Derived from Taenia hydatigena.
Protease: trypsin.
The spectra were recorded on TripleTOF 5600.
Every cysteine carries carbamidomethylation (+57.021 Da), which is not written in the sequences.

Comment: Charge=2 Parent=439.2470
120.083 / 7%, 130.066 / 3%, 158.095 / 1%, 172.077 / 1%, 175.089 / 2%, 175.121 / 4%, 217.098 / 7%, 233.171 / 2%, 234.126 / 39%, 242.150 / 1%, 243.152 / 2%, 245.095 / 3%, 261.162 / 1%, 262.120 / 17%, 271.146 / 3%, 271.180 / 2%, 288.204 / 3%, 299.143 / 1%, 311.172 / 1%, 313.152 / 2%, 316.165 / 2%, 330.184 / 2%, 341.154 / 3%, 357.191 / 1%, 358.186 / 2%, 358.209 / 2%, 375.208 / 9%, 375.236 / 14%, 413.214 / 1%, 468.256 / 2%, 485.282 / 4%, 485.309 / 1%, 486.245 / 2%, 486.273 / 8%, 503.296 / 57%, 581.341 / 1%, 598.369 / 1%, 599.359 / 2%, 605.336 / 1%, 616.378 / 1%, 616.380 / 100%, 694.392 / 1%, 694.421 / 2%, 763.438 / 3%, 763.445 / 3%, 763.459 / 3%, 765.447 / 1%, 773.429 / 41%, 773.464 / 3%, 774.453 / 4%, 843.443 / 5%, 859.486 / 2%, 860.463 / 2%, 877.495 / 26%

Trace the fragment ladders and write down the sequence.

A precursor at m/z 439.2470 with charge 2+ means a neutral mass of 876.479 Da.

y-ion ladder, read starting at the C-terminus, from H2O plus a proton (19.018):
y1 175.121: +156.103 = R
y2 288.204: +113.083 = L/I
y3 375.236: +87.032 = S
y4 503.296: +128.060 = Q
y5 616.378: +113.082 = L/I
y6 763.445: +147.067 = F
Taking the last y ion from MH+ leaves 114.04 = N

Stepping through the b ions from the N-terminus, beginning from a proton (1.007):
b2 262.120: +261.113 = a gap that may be F + N (this step gives no order)
b3 375.208: +113.088 = L/I

The sequence assigned to this spectrum is NFLQSLR, and its computed mass is 876.482 Da. The steps do not tell L from I, so the letters chosen there are not shown by the ladders.

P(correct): 0.99
Fragment matches:
Imm-F: 120.08
y1-NH3: 158.10
y1: 175.12
a2: 234.13
int(LQ): 242.15
b2-NH3: 245.10
int(FL): 261.16
b2: 262.12
y2-NH3: 271.18
y2: 288.20
b3-H2O: 357.19
y3-NH3: 358.21
b3: 375.21
y3: 375.24
y4-H2O: 485.28
y4-NH3: 486.27
y4: 503.30
y5-H2O: 598.37
y5-NH3: 599.36
y5: 616.38
y6: 763.45
precursor: 877.50